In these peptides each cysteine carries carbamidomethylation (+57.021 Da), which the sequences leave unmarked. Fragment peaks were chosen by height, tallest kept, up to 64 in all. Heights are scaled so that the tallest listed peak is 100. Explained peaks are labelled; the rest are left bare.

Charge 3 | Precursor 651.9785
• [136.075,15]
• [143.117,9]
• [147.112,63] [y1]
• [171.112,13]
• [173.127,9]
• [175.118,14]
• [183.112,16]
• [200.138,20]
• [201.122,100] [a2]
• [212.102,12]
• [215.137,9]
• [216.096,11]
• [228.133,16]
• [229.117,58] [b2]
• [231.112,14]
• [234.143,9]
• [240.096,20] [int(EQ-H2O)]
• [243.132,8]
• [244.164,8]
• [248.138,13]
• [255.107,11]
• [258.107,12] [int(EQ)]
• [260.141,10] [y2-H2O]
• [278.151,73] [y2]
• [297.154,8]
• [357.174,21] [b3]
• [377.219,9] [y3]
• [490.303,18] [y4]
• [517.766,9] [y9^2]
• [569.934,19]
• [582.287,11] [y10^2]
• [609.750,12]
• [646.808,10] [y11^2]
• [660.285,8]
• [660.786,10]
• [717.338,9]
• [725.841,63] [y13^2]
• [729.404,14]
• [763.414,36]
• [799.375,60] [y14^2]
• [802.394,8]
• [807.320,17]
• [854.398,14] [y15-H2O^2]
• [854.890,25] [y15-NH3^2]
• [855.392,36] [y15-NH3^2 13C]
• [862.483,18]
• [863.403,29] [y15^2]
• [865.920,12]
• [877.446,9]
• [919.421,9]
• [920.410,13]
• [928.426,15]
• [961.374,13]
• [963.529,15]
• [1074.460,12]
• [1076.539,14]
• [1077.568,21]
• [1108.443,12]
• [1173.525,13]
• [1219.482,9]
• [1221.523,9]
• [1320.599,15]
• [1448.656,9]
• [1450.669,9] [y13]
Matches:
#1 VEQFGTEEDRASDLVMK - firm, 99%
Theoretical neutral mass: 1952.9150 Da
Precursor mass error: -0.7 ppm
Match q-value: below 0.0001
From protein: UDP-glucose ceramide glucosyltransferase-like 1 (UGGT1, A0A671YMB6)
Observed mass: 1952.914 Da
Order not shown by the fragments: V1-E2, G5-T6, D9-D13

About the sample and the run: The sample is from Sparus aurata. The peptides come from proteins digested with trypsin. The measurements were made on Q Exactive.